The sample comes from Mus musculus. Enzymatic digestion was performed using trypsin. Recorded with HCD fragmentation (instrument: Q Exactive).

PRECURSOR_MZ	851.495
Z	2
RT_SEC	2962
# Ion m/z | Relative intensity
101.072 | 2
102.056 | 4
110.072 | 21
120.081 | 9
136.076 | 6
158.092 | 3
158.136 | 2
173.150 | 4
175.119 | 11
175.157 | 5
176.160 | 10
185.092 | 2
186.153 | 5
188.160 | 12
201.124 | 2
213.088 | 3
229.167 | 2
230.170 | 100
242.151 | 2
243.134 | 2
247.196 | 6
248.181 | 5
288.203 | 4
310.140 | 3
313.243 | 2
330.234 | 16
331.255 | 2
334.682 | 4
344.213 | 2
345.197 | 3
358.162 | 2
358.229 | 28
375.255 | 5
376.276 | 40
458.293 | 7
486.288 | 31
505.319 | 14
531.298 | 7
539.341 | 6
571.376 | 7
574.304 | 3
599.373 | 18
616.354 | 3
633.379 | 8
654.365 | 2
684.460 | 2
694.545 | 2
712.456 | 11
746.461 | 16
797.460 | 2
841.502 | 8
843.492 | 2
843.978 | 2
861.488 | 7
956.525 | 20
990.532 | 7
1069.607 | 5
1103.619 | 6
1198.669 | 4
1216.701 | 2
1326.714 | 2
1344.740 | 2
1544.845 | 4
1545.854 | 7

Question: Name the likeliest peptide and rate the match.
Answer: (tmt)-QQLLEDLQEK(tmt)
Reliability: almost certain, 99%
Other possibilities: none

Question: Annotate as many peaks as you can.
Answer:
y1 376.276
y2 505.319
y3 633.379
y4 746.461
y5 861.488
y6 990.532
y7 1103.619
y8 1216.701
b1 358.229
b2 486.288
b3 599.373
b4 712.456
b5 841.502
b6 956.525
b7 1069.607
b9 1326.714
y3-NH3 616.354
a1 330.234
a2 458.293
a3 571.376
a4 684.460
internal-QL 242.151
internal-LE 243.134
internal-LED 358.162
Q immonium 101.072
E immonium 102.056
tag ion 230.170

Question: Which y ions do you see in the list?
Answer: y1, y2, y3, y4, y5, y6, y7 and y8.

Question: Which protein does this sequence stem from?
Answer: Phosphodiesterase 4D interacting protein (myomegalin) (Pde4dip, G3X9L9), residues 2079 to 2088.